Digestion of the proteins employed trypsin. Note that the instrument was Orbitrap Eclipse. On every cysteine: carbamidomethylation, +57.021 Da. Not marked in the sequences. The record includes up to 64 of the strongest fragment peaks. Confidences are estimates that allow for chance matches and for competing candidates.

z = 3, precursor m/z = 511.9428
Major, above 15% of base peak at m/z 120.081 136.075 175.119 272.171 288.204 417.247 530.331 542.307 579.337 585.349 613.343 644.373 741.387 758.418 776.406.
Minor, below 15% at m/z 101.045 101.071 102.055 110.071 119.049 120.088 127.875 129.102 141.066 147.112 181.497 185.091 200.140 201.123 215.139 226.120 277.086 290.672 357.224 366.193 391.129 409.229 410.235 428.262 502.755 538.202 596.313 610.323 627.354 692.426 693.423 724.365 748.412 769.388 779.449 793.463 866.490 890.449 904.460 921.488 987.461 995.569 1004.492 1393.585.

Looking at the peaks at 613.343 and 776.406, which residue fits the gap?
Gap 163.063: tyrosine (Y), residue mass 163.063.

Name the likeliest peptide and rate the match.
RISANAYNNLEIR
How sure: near certain, 99%
Next best: none close

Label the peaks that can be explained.
175.12 → y1 +R
288.20 → y2 +I
417.25 → y3 +E
530.33 → y4 +L
644.37 → y5 +N
758.42 → y6 +N
921.49 → y7 +Y
357.22 → b3 +RIS
428.26 → b4 +A
542.31 → b5 +N
613.34 → b6 +A
776.41 → b7 +Y
890.45 → b8 +N
1004.49 → b9 +N
502.76 → b9 2+
627.35 → y5-NH3
741.39 → y6-NH3
904.46 → y7-NH3
596.31 → b6-NH3
987.46 → b9-NH3
585.35 → a6
748.41 → a7
201.12 → IS internal
102.06 → imm. E
136.08 → imm. Y
Another precursor seems to contribute: M[+15.9949]ENFQSSLGIHPR (3+, m/z 511.25): y2 272.17, b2 277.09, b3 391.13, y3 409.23, y5 579.34, y6 692.43, y7 779.45, y8 866.49